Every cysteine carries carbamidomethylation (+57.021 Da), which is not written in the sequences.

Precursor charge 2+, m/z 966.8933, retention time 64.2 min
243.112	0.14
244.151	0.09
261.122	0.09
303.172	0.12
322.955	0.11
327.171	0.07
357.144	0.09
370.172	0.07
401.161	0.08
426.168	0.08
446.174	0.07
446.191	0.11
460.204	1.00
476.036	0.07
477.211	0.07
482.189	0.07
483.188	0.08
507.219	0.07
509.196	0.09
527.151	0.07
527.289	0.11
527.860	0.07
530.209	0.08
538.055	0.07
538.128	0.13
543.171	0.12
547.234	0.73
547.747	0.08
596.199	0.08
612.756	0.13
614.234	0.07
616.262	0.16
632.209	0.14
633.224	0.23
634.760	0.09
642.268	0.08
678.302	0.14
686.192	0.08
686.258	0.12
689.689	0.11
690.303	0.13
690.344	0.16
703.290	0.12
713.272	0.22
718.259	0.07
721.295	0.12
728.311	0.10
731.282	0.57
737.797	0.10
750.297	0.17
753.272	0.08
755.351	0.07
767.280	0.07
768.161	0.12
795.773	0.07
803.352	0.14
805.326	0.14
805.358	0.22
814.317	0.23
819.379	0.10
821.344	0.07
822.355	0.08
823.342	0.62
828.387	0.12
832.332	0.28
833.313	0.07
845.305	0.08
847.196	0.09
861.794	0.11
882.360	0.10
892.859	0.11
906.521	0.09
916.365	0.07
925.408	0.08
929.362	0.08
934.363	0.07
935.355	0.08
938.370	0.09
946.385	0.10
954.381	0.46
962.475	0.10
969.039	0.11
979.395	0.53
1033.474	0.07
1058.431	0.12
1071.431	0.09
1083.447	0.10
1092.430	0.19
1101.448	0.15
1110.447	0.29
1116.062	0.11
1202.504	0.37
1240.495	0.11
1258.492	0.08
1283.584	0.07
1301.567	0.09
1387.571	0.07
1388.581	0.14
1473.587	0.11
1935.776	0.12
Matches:
* ADDGGDTVTFMFESPTQD (90%)
Mods: none
Backbone bonds with an ion: 7 of 17
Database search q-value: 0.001
Protein: Proliferating cellular nuclear antigen 1 (PCNA, Q9M7Q7)
Position in protein: 92-109
Order not fixed by the main ion series: A1-T7, F12-E13, P15-D18
Matched peaks:
460.20: y4
530.21: y5-17
547.23: y5
632.21: b7
703.29: a8
713.27: b8-18
731.28: b8
805.33: y7-18
814.32: b9-18
823.34: y7
832.33: b9
954.38: y8
979.40: b10
1083.45: y9-18
1092.43: b11-18
1101.45: y9
1110.45: b11
1202.50: y10
1283.58: y11-18
1301.57: y11
1473.59: b14

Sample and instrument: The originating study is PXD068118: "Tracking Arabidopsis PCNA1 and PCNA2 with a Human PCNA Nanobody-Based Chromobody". The origin of the sample is Arabidopsis thaliana. Recorded for this sample: material: flower buds; genotype: pPCNA1-PCNA1-TagRFP expressing; treatment: pull-down with RFP-Trap; extract: formaldehyde cross-linked RFP-Trap immunoprecipitate. Digestion of the proteins employed trypsin. The mass spectrometer used for acquisition was timsTOF Pro 2.